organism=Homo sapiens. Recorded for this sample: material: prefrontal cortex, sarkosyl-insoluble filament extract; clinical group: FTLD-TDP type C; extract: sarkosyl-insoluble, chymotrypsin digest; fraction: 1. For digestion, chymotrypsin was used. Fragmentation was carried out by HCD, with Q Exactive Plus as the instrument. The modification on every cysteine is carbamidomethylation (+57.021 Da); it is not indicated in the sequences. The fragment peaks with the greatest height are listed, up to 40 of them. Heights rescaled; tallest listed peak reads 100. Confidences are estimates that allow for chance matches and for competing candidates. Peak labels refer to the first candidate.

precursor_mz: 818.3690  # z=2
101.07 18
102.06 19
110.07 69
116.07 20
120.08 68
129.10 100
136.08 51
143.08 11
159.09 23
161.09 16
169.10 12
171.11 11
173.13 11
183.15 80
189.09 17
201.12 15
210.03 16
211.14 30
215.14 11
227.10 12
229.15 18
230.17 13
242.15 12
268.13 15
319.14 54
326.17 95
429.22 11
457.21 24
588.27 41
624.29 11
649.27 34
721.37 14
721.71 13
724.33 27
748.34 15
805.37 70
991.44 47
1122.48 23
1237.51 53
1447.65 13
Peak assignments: 319.14 is y2 +HY, 649.27 is y5 +GCI, 748.34 is y6 +V, 805.37 is y7 +G, 991.44 is y8 +W, 1122.48 is y9 +M, 1237.51 is y10 +D, 1447.65 is y12 +PI, 724.33 is y12(2+), 189.09 is b2 +ST, 268.13 is b3-H2O, 161.09 is a2, 183.15 is internal PI-CO, 211.14 is internal PI, 326.17 is internal PID, 457.21 is internal PIDM, 110.07 is immonium H, 136.08 is immonium Y, 159.09 is immonium W
Candidate: STPIDMWGVGCIHY
Assignment confidence: secure
Modifications: only the fixed ones
Elemental formula: C73H106N18O21S2
Theoretical neutral mass: 1634.7221 Da
Precursor mass error: +0.8 ppm
Explained intensity: 62%
Cleavages seen: 8 of 13
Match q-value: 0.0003
Source protein: Cyclin-dependent kinase 18 (CDK18, Q07002)
Location: 319-332
Organism: Homo sapiens
Measured neutral mass: 1634.723 Da
Order not fixed by the main ion series: S1-T2, P3-I4, G10-I12, H13-Y14